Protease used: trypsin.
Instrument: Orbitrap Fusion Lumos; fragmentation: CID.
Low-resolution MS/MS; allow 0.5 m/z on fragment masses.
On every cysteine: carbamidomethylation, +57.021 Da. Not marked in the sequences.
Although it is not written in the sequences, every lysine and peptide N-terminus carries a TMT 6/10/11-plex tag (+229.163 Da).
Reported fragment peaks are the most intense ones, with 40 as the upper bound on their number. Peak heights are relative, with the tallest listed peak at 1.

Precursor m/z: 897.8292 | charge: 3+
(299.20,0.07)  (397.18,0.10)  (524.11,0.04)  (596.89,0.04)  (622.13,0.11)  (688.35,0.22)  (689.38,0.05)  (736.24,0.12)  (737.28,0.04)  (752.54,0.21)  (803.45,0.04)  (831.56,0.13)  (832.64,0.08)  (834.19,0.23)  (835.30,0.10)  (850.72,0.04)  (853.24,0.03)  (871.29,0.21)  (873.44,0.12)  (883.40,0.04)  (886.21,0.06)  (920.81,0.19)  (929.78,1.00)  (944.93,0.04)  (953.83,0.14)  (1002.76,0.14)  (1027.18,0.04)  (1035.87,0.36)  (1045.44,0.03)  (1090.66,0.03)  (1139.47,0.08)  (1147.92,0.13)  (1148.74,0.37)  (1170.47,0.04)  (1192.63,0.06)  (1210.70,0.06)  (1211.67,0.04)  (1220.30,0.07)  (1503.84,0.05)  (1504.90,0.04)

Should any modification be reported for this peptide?
Yes: phosphorylation on S1.

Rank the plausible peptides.
S[Phospho]PQPDPVGTPTIFKPQSK
Chance of being right: 0.99

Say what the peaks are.
397.18 = b1, 524.11 = b3-H3PO4, 596.89 = y6^2, 622.13 = b3, 688.35 = y4, 689.38 = y4 M+1, 736.24 = b5-H3PO4, 737.28 = b5-H3PO4 M+1, 752.54 = y9^2, 803.45 = y10^2, 831.56 = y11^2, 834.19 = b5, 835.30 = b5 M+1, 920.81 = y13-H2O^2 or y13-NH3^2, 929.78 = y13^2, 953.83 = b14-H3PO4^2, 1002.76 = b14^2, 1035.87 = y15^2, 1045.44 = y5, 1147.92 = y17^2, 1170.47 = b9-H2O, 1192.63 = y6, 1503.84 = y9, 1504.90 = y9 M+1

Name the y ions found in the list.
y4, y5, y6, y9, y10, y11, y13, y15 and y17.